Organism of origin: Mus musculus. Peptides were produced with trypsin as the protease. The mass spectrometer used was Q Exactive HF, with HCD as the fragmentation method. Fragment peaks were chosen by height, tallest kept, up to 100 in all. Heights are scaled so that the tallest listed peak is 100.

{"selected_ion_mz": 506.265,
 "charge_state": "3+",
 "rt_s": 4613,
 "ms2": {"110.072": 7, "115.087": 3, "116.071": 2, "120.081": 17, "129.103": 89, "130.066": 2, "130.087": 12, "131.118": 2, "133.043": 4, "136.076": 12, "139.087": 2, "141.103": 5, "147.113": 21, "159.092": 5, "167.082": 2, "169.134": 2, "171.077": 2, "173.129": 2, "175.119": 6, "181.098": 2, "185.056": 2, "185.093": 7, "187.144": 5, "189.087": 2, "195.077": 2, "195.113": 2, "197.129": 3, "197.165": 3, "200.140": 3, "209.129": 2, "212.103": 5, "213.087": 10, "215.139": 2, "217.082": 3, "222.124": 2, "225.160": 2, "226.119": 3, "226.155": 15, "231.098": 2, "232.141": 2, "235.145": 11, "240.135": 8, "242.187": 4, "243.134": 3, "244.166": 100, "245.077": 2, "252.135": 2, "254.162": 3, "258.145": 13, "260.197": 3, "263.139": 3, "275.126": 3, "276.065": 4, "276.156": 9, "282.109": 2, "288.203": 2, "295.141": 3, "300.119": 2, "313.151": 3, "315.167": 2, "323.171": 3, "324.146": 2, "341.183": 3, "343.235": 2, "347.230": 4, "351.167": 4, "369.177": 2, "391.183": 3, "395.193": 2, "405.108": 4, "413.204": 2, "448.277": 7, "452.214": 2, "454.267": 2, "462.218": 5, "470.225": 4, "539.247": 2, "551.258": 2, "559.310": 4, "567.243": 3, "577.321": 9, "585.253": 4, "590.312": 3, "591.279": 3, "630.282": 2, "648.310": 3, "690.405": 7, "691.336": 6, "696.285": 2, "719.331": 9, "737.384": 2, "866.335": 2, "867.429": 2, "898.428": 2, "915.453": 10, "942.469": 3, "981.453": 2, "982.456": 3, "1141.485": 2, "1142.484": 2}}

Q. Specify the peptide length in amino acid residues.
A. 13 residues.

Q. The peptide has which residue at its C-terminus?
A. Lysine, written K.

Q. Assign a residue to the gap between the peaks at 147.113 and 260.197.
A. They sit 113.084 apart, and that matches leucine or isoleucine (L/I) (residue mass 113.084).

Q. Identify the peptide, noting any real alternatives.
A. (-17.03)-QKTEDELLETSLK, high

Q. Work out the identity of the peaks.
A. 129.103 -> y1-18, 130.087 -> y1-17, 147.113 -> y1, 222.124 -> b2-18, 240.135 -> b2, 242.187 -> y2-18, 260.197 -> y2, 323.171 -> b3-18, 341.183 -> b3, 347.230 -> y3, 448.277 -> y4, 452.214 -> b4-18, 462.218 -> b8-17^2+, 470.225 -> b4, 559.310 -> y5-18, 567.243 -> b5-18, 577.321 -> y5, 585.253 -> b5, 690.405 -> y6, 696.285 -> b6-18

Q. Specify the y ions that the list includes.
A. y1, y2, y3, y4, y5 and y6.

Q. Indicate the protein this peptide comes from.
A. Carboxylesterase 1D (Ces1d, Q8VCT4), residues 287 to 299.

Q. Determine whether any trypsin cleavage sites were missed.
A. missed=1; after K2.